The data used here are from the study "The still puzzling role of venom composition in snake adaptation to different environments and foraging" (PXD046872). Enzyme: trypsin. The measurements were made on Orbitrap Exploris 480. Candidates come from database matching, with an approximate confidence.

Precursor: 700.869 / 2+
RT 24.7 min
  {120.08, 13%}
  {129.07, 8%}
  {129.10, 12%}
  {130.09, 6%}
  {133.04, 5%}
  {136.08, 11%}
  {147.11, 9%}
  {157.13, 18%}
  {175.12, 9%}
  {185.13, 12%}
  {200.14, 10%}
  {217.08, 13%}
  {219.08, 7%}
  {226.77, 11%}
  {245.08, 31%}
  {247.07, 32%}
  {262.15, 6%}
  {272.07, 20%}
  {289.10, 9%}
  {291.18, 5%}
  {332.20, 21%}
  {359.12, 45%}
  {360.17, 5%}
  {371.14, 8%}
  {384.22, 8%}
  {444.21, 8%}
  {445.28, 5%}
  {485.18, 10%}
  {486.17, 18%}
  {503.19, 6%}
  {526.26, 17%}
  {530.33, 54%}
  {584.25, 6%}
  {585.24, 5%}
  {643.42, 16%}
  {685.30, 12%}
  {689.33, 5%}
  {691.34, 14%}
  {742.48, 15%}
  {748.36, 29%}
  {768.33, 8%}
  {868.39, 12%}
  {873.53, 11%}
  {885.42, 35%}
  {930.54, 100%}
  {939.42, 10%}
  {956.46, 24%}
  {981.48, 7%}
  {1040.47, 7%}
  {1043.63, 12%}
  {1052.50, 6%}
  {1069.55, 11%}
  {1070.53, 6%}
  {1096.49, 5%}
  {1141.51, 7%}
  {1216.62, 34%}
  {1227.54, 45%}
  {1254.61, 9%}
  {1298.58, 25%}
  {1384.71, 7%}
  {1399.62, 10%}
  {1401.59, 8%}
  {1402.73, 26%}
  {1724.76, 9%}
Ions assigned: 147.11 is y1; 691.34 is y6; 748.36 is y7; 885.42 is y8; 956.46 is y9; 1069.55 is y10; 1216.62 is y11; 185.13 is b2; 332.20 is b3; 445.28 is b4; 1254.61 is b12; 129.10 is y1-H2O; 130.09 is y1-NH3; 868.39 is y8-NH3; 939.42 is y9-NH3; 526.26 is y10-H2O 2+; 157.13 is a2; 120.08 is imm. F
Peptide call: AIFLAHGPGFNEK
Estimated probability: 99%
PTMs: none
Theoretical neutral mass: 1399.7248 Da
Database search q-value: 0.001
Source protein: BATXPDE1 (A0A1L8D6B7)
Position in protein: 432-444
Observed mass: 1399.723 Da
Termini: one end was not made by the enzyme
Residues the ladder does not order: A1-I2, P8-E12